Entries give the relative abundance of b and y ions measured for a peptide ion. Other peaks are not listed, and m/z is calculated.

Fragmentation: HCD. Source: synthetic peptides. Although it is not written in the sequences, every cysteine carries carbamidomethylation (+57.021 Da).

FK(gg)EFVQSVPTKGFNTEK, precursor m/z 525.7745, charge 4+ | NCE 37
147.11 280 y1
276.16 70 y2
319.66 100 y5^2
341.18 90 y9^3
377.20 60 y3
390.21 130 b2
412.22 120 y7^2
462.74 140 y8^2
491.25 160 y4
511.27 999 y9^2
519.26 370 b3
560.80 50 y10^2
575.30 40 b14^3
638.31 160 y5
639.33 70 b10^2
666.32 549 b4
668.35 90 y12^2
695.34 739 y6
765.39 300 b5
823.43 460 y7
924.48 450 y8
980.48 50 b7
1021.53 629 y9

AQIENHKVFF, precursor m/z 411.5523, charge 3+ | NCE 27
166.09 400 y1
200.10 390 b2
313.15 400 y2
339.19 40 y5^2
396.21 180 y6^2
412.22 60 y3
460.73 240 y7^2
517.28 999 y8^2
534.29 10 b9^2
540.32 100 y4
581.31 110 y9^2
677.38 80 y5
791.42 100 y6
920.46 60 y7

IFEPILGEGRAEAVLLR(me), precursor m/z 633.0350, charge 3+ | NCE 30
189.13 20 y1
261.16 160 b2
390.20 30 b3
499.81 50 y9^2
564.33 20 y10^2
585.41 10 y5
592.84 220 y11^2
649.38 210 y12^2
705.92 70 y13^2
754.45 999 y14^2
818.97 470 y15^2
892.51 200 y16^2

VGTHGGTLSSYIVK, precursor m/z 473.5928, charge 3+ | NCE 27
147.11 110 y1
157.10 30 b2
246.18 190 y2
261.67 20 y4^2
305.18 20 y5^2
305.65 30 b7^2
348.70 260 y6^2
359.27 130 y3
362.19 20 b8^2
395.20 30 b4
405.24 30 y7^2
405.71 40 b9^2
452.23 30 b5
509.25 30 b6
522.33 220 y4
581.32 140 y11^2
609.36 440 y5
610.29 400 b7
631.84 70 y12^2
660.35 689 y13^2
696.39 999 y6
723.38 150 b8
809.48 80 y7
897.44 30 b10
967.55 20 y9
1024.57 70 y10
1060.51 20 b11
1173.59 20 b12

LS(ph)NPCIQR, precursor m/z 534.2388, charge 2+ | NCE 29
175.12 90 y1
281.09 30 b2
303.18 120 y2
337.18 639 y5^2
394.20 30 y6^2
416.26 130 y3
576.29 160 y4
673.35 999 y5
787.39 160 y6
954.39 40 y7

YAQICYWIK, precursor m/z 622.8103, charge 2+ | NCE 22
147.11 360 y1
235.11 739 b2
260.20 200 y2
363.17 869 b3
385.19 40 y5^2
446.28 200 y3
476.25 220 b4
505.76 939 y7^2
541.28 180 y8^2
609.34 290 y4
636.28 70 b5
769.37 959 y5
799.34 50 b6
882.45 999 y6
985.42 80 b7
1010.51 769 y7
1081.55 260 y8
1098.51 100 b8

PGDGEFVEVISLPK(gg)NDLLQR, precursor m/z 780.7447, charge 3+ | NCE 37
175.12 300 y1
270.11 70 b3
303.18 100 y2
416.26 60 y3
456.17 260 b5
529.35 200 y4
549.31 679 y8^2
603.24 200 b6
644.37 70 y5
702.31 230 b7
758.42 300 y6
831.35 509 b8
930.42 280 b9
1000.55 160 y7
1043.50 110 b10
1097.61 999 y8
1210.69 60 y9
1297.72 200 y10

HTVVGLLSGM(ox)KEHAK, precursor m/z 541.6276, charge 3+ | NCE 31
147.11 633 y1
218.15 316 y2
239.11 682 b2
338.18 117 b3
355.21 200 y3
360.72 83 b7^2
404.24 67 b8^2
408.71 216 y7^2
437.25 117 b4
452.22 466 y8^2
484.25 183 y4
494.27 450 b5
508.76 166 y9^2
593.82 250 y11^2
607.36 999 b6
612.35 216 y5
634.84 83 b12^2
643.35 283 y12^2
692.88 533 y13^2
703.37 83 b13^2
720.44 166 b7
738.89 183 b14^2
743.41 466 y14^2
759.38 83 y6
816.40 316 y7
903.44 500 y8
1016.52 100 y9
1186.62 117 y11

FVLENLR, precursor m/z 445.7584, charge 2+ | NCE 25
175.12 10 y1
247.14 250 b2
322.69 50 y5^2
360.23 10 b3
372.22 10 y6^2
402.25 60 y3
531.29 160 y4
644.37 999 y5
743.44 80 y6

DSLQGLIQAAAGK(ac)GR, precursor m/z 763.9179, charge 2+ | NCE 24
175.12 20 y1
203.07 30 b2
232.14 210 y2
316.15 80 b3
402.25 60 y3
444.21 110 b4
459.27 330 y4
501.23 150 b5
530.30 330 y5
601.34 400 y6
606.35 290 y12^2
614.31 400 b6
662.89 120 y13^2
672.38 490 y7
727.40 250 b7
800.44 999 y8
855.46 80 b8
913.52 829 y9
926.49 150 b9
997.53 100 b10
1026.61 150 y10
1068.57 110 b11
1083.63 649 y11
1125.59 20 b12
1211.69 130 y12
1295.70 60 b13